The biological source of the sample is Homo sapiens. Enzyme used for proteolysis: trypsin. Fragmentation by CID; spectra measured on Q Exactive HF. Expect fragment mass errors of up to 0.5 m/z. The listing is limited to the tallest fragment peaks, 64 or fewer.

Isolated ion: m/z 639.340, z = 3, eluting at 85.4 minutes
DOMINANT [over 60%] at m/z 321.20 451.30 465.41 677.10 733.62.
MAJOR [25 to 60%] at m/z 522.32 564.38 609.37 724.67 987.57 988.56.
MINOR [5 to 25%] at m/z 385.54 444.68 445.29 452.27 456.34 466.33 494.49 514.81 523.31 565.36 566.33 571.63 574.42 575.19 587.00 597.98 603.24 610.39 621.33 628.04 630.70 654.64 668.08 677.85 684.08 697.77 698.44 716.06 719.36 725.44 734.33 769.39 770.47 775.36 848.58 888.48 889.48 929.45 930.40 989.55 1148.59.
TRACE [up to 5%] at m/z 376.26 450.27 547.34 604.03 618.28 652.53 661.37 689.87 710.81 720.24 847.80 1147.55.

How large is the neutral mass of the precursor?
Take the m/z, subtract 1.00728, multiply what remains by 3, and you get 1914.998 Da.

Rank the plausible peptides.
1. AHEILPNLVC[Carbamidomethyl]C[Carbamidomethyl]SAK[TMTpro] (near certain)

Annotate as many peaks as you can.
444.68 -> b8 2+, 451.30 -> y1, 452.27 -> y1 isotope, 465.41 -> y5 2+, 494.49 -> b9 2+, 514.81 -> y6 2+, 522.32 -> y2, 523.31 -> y2 isotope, 564.38 -> b5, 574.42 -> b10 2+, 609.37 -> y3, 610.39 -> y3 isotope, 654.64 -> b11 2+, 661.37 -> b6, 677.10 -> y9 2+, 697.77 -> b12 2+, 733.62 -> y10 2+ or b13 2+, 769.39 -> y4, 770.47 -> y4 isotope, 775.36 -> b7, 888.48 -> b8, 929.45 -> y5, 930.40 -> y5 isotope, 987.57 -> b9, 988.56 -> b9 isotope, 1147.55 -> b10

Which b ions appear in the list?
b5, b6, b7, b8, b9, b10, b11 and b12.

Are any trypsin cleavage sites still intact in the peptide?
The peptide contains none.